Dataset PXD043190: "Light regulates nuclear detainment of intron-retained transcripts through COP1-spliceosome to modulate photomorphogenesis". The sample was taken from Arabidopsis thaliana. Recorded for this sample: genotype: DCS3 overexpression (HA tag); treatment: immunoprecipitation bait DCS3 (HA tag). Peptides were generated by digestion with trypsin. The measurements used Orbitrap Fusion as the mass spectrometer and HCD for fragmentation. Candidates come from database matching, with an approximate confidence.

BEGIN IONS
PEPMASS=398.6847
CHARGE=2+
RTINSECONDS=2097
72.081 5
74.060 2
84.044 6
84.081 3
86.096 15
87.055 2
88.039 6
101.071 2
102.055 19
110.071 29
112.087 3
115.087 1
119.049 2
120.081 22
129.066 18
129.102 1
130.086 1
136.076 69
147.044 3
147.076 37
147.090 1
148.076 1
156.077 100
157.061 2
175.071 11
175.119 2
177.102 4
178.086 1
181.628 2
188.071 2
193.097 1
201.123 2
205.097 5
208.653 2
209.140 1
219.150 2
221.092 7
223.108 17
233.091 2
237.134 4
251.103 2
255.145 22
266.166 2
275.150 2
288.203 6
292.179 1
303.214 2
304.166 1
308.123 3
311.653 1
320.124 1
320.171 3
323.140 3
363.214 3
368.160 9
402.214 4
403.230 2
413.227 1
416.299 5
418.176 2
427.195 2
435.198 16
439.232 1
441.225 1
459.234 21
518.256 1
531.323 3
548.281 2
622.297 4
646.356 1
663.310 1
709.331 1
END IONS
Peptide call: SSYGFVH - near certain
Modified residues: none
Precursor error: -0.4 ppm
Observed mass: 795.355 Da
Peptide ends: one end was not made by the enzyme
Peak identities: immonium V 72.081, immonium H 110.071, immonium F 120.081, immonium Y 136.076, a2 147.076, y1 156.077, b2-H2O 157.061, b2 175.071, int. GF-CO 177.102, int. YG-CO 193.097, int. GF 205.097, int. YG 221.092, int. SY-CO 223.108, int. SY-H2O 233.091, y2-H2O 237.134, int. SY 251.103, y2 255.145, int. GFV 304.166, int. SYG 308.123, y5++ 311.653, b3-H2O 320.124, int. YGF 368.160, y3 402.214, y4-H2O 441.225, y4 459.234, y5 622.297, y6 709.331